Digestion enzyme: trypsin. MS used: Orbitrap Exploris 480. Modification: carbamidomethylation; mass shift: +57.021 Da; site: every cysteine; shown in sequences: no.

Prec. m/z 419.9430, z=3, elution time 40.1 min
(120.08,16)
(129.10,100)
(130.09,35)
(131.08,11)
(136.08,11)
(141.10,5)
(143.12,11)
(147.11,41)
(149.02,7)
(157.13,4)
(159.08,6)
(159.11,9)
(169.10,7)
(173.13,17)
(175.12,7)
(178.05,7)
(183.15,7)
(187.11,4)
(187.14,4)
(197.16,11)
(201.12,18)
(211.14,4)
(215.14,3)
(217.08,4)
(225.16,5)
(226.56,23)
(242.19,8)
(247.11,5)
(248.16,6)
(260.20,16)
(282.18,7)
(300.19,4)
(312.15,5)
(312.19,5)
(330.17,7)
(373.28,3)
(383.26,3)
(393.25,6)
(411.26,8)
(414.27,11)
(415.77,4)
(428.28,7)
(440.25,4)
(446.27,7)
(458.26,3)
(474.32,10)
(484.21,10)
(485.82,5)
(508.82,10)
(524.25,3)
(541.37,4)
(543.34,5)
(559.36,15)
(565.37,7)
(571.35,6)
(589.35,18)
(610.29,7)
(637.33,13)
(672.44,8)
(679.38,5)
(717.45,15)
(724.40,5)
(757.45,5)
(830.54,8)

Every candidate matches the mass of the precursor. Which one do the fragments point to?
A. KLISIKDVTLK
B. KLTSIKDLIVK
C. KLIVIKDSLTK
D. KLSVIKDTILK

D fits best. Matched b and y ions: 5 for A, 5 for B, 5 for C and 14 for D.

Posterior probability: 99%
Labelled peaks: 129.10 y1-H2O, 147.11 y1, 130.09 y1-NH3, 589.35 y5, 260.20 y2, 717.45 y6, 414.27 parent-NH3^3+, 508.82 y9^2+, 474.32 y4, 411.26 b4-NH3, 830.54 y7, 242.19 b2, 565.37 y10^2+, 282.18 internal LSV-H2O, 330.17 internal DTI, 428.28 b4, 571.35 y5-H2O, 312.19 b3-NH3, 225.16 b2-NH3, 312.15 internal DTI-H2O, 187.14 y3^2+, 300.19 internal LSV, 541.37 b5, 415.77 y7^2+, 458.26 internal IKDT, 373.28 y3